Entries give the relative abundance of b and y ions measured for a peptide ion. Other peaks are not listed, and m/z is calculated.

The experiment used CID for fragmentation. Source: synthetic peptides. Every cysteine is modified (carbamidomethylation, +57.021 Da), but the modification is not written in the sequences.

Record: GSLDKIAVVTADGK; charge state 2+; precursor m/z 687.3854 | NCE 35
204.134 [75] "y(2)"
258.145 [17] "b(3)"
319.161 [64] "y(3)"
343.198 [8] "b(7)²⁺"
345.195 [9] "y(7)²⁺"
373.172 [86] "b(4)"
390.198 [90] "y(4)"
437.256 [5] "y(9)²⁺"
442.266 [12] "b(9)²⁺"
491.246 [322] "y(5)"
501.267 [304] "b(5)"
501.303 [304] "y(10)²⁺"
528.308 [11] "b(11)²⁺"
558.817 [105] "y(11)²⁺"
585.822 [8] "b(12)²⁺"
590.314 [360] "y(6)"
614.333 [480] "b(13)²⁺"
614.351 [480] "b(6)"
615.359 [222] "y(12)²⁺"
658.875 [56] "y(13)²⁺"
689.383 [4] "y(7)"
760.420 [999] "y(8)"
784.456 [250] "b(8)"
873.504 [674] "y(9)"
883.525 [263] "b(9)"
984.572 [74] "b(10)"
1001.599 [173] "y(10)"
1055.609 [68] "b(11)"
1116.626 [101] "y(11)"
1170.636 [243] "b(12)"
1227.658 [27] "b(13)"
1229.710 [6] "y(12)"

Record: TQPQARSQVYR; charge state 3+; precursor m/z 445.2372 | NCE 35
175.119 [1] "y(1)"
219.129 [1] "y(3)²⁺"
230.114 [224] "b(2)"
327.166 [1] "b(3)"
338.182 [1] "y(2)"
385.201 [1] "b(7)²⁺"
404.725 [4] "y(6)²⁺"
437.251 [2] "y(3)"
440.243 [2] "y(7)²⁺"
498.765 [1] "b(9)²⁺"
504.273 [4] "y(8)²⁺"
526.262 [1] "b(5)"
552.799 [999] "y(9)²⁺"
565.309 [1] "y(4)"
580.296 [1] "b(10)²⁺"
616.828 [2] "y(10)²⁺"
652.341 [1] "y(5)"
682.363 [1] "b(6)"

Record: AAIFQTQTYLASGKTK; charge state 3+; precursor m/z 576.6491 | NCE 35
217.142 [1] "y(4)²⁺"
248.160 [1] "y(2)"
256.166 [56] "b(3)"
296.177 [1] "y(6)²⁺"
352.719 [1] "y(7)²⁺"
376.255 [5] "y(3)"
403.234 [21] "b(4)"
433.277 [3] "y(4)"
434.250 [4] "y(8)²⁺"
484.774 [3] "y(9)²⁺"
520.309 [12] "y(5)"
531.293 [30] "b(5)"
548.803 [22] "y(10)²⁺"
591.346 [6] "y(6)"
599.327 [54] "y(11)²⁺"
632.340 [4] "b(6)"
663.357 [247] "y(12)²⁺"
704.430 [4] "y(7)"
736.891 [999] "y(13)²⁺"
740.893 [20] "b(14)²⁺"
760.399 [2] "b(7)"
791.417 [3] "b(15)²⁺"
793.433 [451] "y(14)²⁺"
828.951 [23] "y(15)²⁺"
861.446 [1] "b(8)"
867.493 [1] "y(8)"
968.541 [2] "y(9)"
1024.510 [3] "b(9)"
1096.600 [1] "y(10)"
1208.631 [1] "b(11)"

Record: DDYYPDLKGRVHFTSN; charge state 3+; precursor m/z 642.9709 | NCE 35
220.093 [16] "y(2)"
231.061 [39] "b(2)"
303.138 [2] "y(5)²⁺"
321.140 [9] "y(3)"
394.124 [165] "b(3)"
430.722 [3] "y(7)²⁺"
459.233 [4] "y(8)²⁺"
468.209 [19] "y(4)"
505.727 [1] "b(8)²⁺"
523.281 [10] "y(9)²⁺"
534.238 [3] "b(9)²⁺"
557.188 [55] "b(4)"
579.823 [60] "y(10)²⁺"
605.268 [107] "y(5)"
612.288 [15] "b(10)²⁺"
637.336 [6] "y(11)²⁺"
654.241 [2] "b(5)"
661.822 [6] "b(11)²⁺"
685.862 [999] "y(12)²⁺"
704.336 [8] "y(6)"
730.352 [62] "b(12)²⁺"
767.394 [533] "y(13)²⁺"
769.268 [34] "b(6)"
803.886 [68] "b(13)²⁺"
848.926 [475] "y(14)²⁺"
854.410 [145] "b(14)²⁺"
860.437 [6] "y(7)"
882.352 [4] "b(7)"
897.926 [150] "b(15)²⁺"
917.459 [13] "y(8)"
1010.447 [1] "b(8)"
1045.554 [3] "y(9)"
1067.468 [2] "b(9)"
1158.638 [2] "y(10)"
1223.569 [1] "b(10)"
1273.665 [1] "y(11)"
1322.638 [1] "b(11)"
1370.718 [1] "y(12)"

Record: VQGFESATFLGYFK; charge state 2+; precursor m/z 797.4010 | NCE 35
228.134 [42] "b(2)"
285.156 [49] "b(3)"
294.181 [101] "y(2)"
432.224 [95] "b(4)"
438.237 [30] "y(7)²⁺"
457.245 [147] "y(3)"
514.266 [243] "y(4)"
517.271 [71] "y(9)²⁺"
561.267 [126] "b(5)"
581.793 [81] "y(10)²⁺"
627.350 [208] "y(5)"
648.299 [118] "b(6)"
655.327 [98] "y(11)²⁺"
683.838 [226] "y(12)²⁺"
719.336 [421] "b(7)"
747.867 [512] "y(13)²⁺"
774.419 [999] "y(6)"
820.384 [69] "b(8)"
875.466 [322] "y(7)"
946.503 [290] "y(8)"
967.452 [172] "b(9)"
1033.535 [350] "y(9)"
1080.536 [177] "b(10)"
1137.557 [46] "b(11)"
1162.578 [295] "y(10)"
1300.621 [62] "b(12)"
1309.646 [92] "y(11)"
1366.668 [571] "y(12)"
1447.689 [144] "b(13)"

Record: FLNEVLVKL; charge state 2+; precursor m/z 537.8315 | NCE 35
260.197 [258] "y(2)"
261.160 [123] "b(2)"
286.213 [4] "y(5)²⁺"
359.265 [105] "y(3)"
375.203 [26] "b(3)"
464.297 [44] "y(8)²⁺"
472.284 [999] "b(8)²⁺"
504.245 [65] "b(4)"
571.418 [81] "y(5)"
603.314 [82] "b(5)"
700.460 [95] "y(6)"
716.398 [103] "b(6)"
814.503 [345] "y(7)"
815.466 [575] "b(7)"
927.587 [18] "y(8)"
943.561 [118] "b(8)"

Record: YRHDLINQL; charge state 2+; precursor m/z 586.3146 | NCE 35
260.160 [43] "y(2)"
286.632 [4] "b(4)²⁺"
320.172 [78] "b(2)"
343.174 [12] "b(5)²⁺"
374.203 [135] "y(3)"
399.716 [37] "b(6)²⁺"
426.732 [4] "y(7)²⁺"
456.738 [211] "b(7)²⁺"
457.231 [211] "b(3)"
487.287 [46] "y(4)"
504.783 [13] "y(8)²⁺"
520.767 [999] "b(8)²⁺"
572.258 [110] "b(4)"
600.372 [19] "y(5)"
685.342 [200] "b(5)"
715.398 [10] "y(6)"
798.426 [584] "b(6)"
852.457 [87] "y(7)"
912.469 [198] "b(7)"
1008.559 [1] "y(8)"
1040.527 [9] "b(8)"

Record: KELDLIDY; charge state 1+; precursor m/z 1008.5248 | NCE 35
297.108 [6] "y(2)"
371.229 [89] "b(3)"
410.192 [9] "y(3)"
486.256 [214] "b(4)"
523.276 [8] "y(4)"
599.340 [250] "b(5)"
638.303 [4] "y(5)"
712.424 [856] "b(6)"
751.387 [30] "y(6)"
827.451 [999] "b(7)"
880.430 [22] "y(7)"